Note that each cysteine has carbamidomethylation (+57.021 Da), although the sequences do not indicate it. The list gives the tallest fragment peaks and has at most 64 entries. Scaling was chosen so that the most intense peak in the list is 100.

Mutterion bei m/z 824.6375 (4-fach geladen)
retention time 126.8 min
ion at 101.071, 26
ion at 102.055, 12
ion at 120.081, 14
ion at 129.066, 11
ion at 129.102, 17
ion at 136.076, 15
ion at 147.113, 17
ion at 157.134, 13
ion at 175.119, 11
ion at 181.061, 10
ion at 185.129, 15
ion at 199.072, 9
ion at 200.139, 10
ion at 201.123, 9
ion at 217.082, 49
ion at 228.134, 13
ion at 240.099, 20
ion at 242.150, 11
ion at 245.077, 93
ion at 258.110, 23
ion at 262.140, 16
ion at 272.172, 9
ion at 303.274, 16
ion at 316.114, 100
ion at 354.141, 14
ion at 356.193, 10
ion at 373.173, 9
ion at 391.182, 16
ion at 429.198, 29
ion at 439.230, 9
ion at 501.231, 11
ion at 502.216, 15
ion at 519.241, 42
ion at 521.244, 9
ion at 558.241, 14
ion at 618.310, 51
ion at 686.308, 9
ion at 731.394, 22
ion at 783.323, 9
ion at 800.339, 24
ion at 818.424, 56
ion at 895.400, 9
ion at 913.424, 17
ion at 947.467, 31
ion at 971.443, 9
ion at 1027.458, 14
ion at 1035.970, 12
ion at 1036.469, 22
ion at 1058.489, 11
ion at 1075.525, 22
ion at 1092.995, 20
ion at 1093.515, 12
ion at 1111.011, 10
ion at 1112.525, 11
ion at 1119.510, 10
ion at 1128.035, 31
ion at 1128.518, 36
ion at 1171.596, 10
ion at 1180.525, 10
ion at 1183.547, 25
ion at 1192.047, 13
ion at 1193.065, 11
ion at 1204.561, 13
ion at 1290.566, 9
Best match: DEALEQNIQALEENHQTQEQESLVQEDK (almost certain, 99%)
Modifications: none
Formula: C135H215N39O57
Calculated mass: 3294.5124 Da
Bonds covered: 21 of 27
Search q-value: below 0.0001
From protein: Microtubule-associated protein 1A (MAP1A, P78559)
Protein positions: 1562-1589
Precursor neutral mass: 3294.521 Da
Order not fixed by the main ion series: D1-E2, E13-Q18
Explained peaks: 316.11 is b3; 245.08 is b2; 818.42 is y7; 618.31 is y5; 217.08 is a2; 519.24 is y4; 947.47 is y8; 1128.04 is y19 2+; 429.20 is b4; 101.07 is imm Q; 1183.55 is y20-NH3 2+; 800.34 is b7; 258.11 is EQ internal; 1075.53 is y9; 1036.47 is y17 2+ isotope; 731.39 is y6; 240.10 is EQ-H2O internal; 147.11 is y1; 129.10 is y1-H2O; 913.42 is b8; 262.14 is y2; 391.18 is y3; 185.13 is AL internal; 502.22 is y4-NH3; 558.24 is b5; 1027.46 is y17-NH3 2+; 228.13 is NI internal; 1204.56 is y10; 157.13 is AL-CO internal; 1192.05 is y20 2+; 102.06 is imm E; 1035.97 is y17 2+; 1112.53 is b10; 1058.49 is y9-NH3; 242.15 is IQ internal; 501.23 is y4-H2O; 200.14 is NI-CO internal; 1111.01 is b19 2+; 1119.51 is y19-NH3 2+; 356.19 is QNI internal; 783.32 is b7-NH3; 201.12 is SL internal; 686.31 is b6; 373.17 is y3-H2O; 971.44 is y16 2+

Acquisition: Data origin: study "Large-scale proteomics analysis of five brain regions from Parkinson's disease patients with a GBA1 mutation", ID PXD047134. Species: Homo sapiens. Experimental condition: material: brain tissue; clinical group: idiopathic Parkinson's disease. Protease for the digest: trypsin. Fragmentation: HCD; instrument: Q Exactive HF.